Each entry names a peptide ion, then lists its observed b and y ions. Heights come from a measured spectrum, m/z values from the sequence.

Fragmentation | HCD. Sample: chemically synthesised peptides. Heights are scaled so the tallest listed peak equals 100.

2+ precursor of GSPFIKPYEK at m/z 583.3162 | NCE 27
peak 145.06 / 2 [b2+]
peak 147.11 / 4 [y1+]
peak 276.16 / 1 [y2+]
peak 389.18 / 3 [b4+]
peak 462.76 / 2 [y7++]
peak 502.27 / 6 [b5+]
peak 511.29 / 100 [y8++]
peak 536.27 / 9 [y4+]
peak 554.81 / 3 [y9++]
peak 664.37 / 8 [y5+]
peak 777.45 / 8 [y6+]
peak 924.52 / 5 [y7+]
peak 1019.52 / 2 [b9+]
peak 1021.57 / 4 [y8+]

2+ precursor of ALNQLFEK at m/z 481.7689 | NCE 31
peak 147.11 / 18 [y1+]
peak 185.13 / 29 [b2+]
peak 276.16 / 17 [y2+]
peak 299.17 / 2 [b3+]
peak 423.22 / 43 [y3+]
peak 427.23 / 4 [b4+]
peak 446.25 / 2 [y7++]
peak 536.31 / 33 [y4+]
peak 664.37 / 16 [y5+]
peak 778.41 / 100 [y6+]
peak 891.49 / 7 [y7+]

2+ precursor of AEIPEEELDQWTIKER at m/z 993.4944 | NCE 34
peak 175.12 / 46 [y1+]
peak 201.09 / 81 [b2+]
peak 304.16 / 15 [y2+]
peak 432.26 / 35 [y3+]
peak 545.34 / 19 [y4+]
peak 646.39 / 33 [y5+]
peak 723.86 / 9 [y11++]
peak 788.39 / 12 [y12++]
peak 832.47 / 36 [y6+]
peak 836.91 / 100 [y13++]
peak 960.53 / 82 [y7+]
peak 1075.55 / 54 [y8+]
peak 1188.64 / 43 [y9+]
peak 1317.68 / 41 [y10+]
peak 1446.72 / 34 [y11+]
peak 1575.76 / 22 [y12+]
peak 1672.82 / 71 [y13+]

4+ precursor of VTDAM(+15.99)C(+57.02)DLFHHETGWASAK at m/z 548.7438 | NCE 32
peak 147.11 / 33 [y1+]
peak 201.12 / 38 [b2+]
peak 218.15 / 15 [y2+]
peak 305.18 / 27 [y3+]
peak 316.15 / 3 [b3+]
peak 376.22 / 18 [y4+]
peak 387.19 / 7 [b4+]
peak 493.74 / 42 [y9++]
peak 534.22 / 3 [b5+]
peak 562.27 / 34 [y10++]
peak 602.60 / 32 [y15+++]
peak 619.32 / 23 [y6+]
peak 626.28 / 29 [y16+++]
peak 635.80 / 32 [y11++]
peak 658.94 / 3 [b17+++]
peak 664.62 / 20 [y17+++]
peak 692.34 / 35 [y12++]
peak 698.30 / 19 [y18+++]
peak 720.37 / 29 [y7+]
peak 749.86 / 32 [y13++]
peak 829.87 / 100 [y14++]
peak 903.39 / 37 [y15++]
peak 938.91 / 28 [y16++]
peak 944.39 / 4 [b16++]
peak 986.47 / 32 [y9+]
peak 996.42 / 3 [y17++]
peak 1123.53 / 10 [y10+]
peak 1270.60 / 3 [y11+]

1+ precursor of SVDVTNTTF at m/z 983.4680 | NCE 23
peak 187.11 / 2 [b2+]
peak 267.13 / 6 [y2+]
peak 302.13 / 12 [b3+]
peak 368.18 / 3 [y3+]
peak 401.20 / 22 [b4+]
peak 482.22 / 23 [y4+]
peak 502.25 / 36 [b5+]
peak 583.27 / 56 [y5+]
peak 616.29 / 25 [b6+]
peak 717.34 / 100 [b7+]
peak 797.37 / 15 [y7+]
peak 818.39 / 51 [b8+]

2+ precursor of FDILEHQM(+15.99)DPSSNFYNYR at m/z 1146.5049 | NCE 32
peak 175.12 / 6 [y1+]
peak 263.10 / 7 [b2+]
peak 338.18 / 5 [y2+]
peak 376.19 / 14 [b3+]
peak 452.23 / 6 [y3+]
peak 489.27 / 2 [b4+]
peak 615.29 / 6 [y4+]
peak 618.31 / 4 [b5+]
peak 755.37 / 16 [b6+]
peak 762.36 / 4 [y5+]
peak 837.85 / 17 [y13++]
peak 876.40 / 2 [y6+]
peak 883.43 / 16 [b7+]
peak 902.37 / 4 [y14++]
peak 958.92 / 6 [y15++]
peak 963.43 / 5 [y7+]
peak 1015.46 / 5 [y16++]
peak 1030.47 / 1 [b8+]
peak 1050.46 / 2 [y8+]
peak 1072.97 / 1 [y17++]
peak 1145.49 / 13 [b9+]
peak 1147.52 / 100 [y9+]
peak 1262.54 / 15 [y10+]
peak 1409.58 / 7 [y11+]
peak 1537.64 / 7 [y12+]
peak 1674.70 / 2 [y13+]
peak 1803.74 / 2 [y14+]

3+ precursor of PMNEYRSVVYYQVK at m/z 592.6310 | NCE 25
peak 147.11 / 10 [y1+]
peak 229.10 / 13 [b2+]
peak 343.14 / 3 [b3+]
peak 472.19 / 3 [b4+]
peak 489.23 / 13 [b8++]
peak 537.30 / 3 [y4+]
peak 620.29 / 5 [b10++]
peak 652.85 / 18 [y10++]
peak 700.37 / 5 [y5+]
peak 717.37 / 3 [y11++]
peak 765.86 / 8 [b12++]
peak 774.40 / 100 [y12++]
peak 799.43 / 13 [y6+]
peak 839.92 / 74 [y13++]

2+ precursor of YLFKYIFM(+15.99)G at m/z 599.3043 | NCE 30
peak 223.07 / 89 [y2+]
peak 277.15 / 100 [b2+]
peak 370.14 / 52 [y3+]
peak 414.74 / 2 [b6++]
peak 424.22 / 21 [b3+]
peak 483.23 / 8 [y4+]
peak 488.27 / 3 [b7++]
peak 552.32 / 44 [b4+]
peak 646.29 / 10 [y5+]
peak 715.38 / 18 [b5+]
peak 774.39 / 19 [y6+]
peak 828.47 / 31 [b6+]
peak 921.45 / 73 [y7+]
peak 975.53 / 27 [b7+]
peak 1034.54 / 11 [y8+]

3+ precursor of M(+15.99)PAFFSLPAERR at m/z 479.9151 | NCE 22
peak 166.11 / 12 [y2++]
peak 175.12 / 3 [y1+]
peak 245.10 / 22 [b2+]
peak 314.68 / 11 [y5++]
peak 316.13 / 12 [b3+]
peak 331.22 / 3 [y2+]
peak 371.22 / 6 [y6++]
peak 414.74 / 87 [y7++]
peak 463.20 / 5 [b4+]
peak 488.27 / 60 [y8++]
peak 561.81 / 81 [y9++]
peak 597.32 / 91 [y10++]
peak 628.35 / 4 [y5+]
peak 632.31 / 2 [b11++]
peak 645.85 / 100 [y11++]
peak 697.30 / 2 [b6+]
peak 1107.52 / 2 [b10+]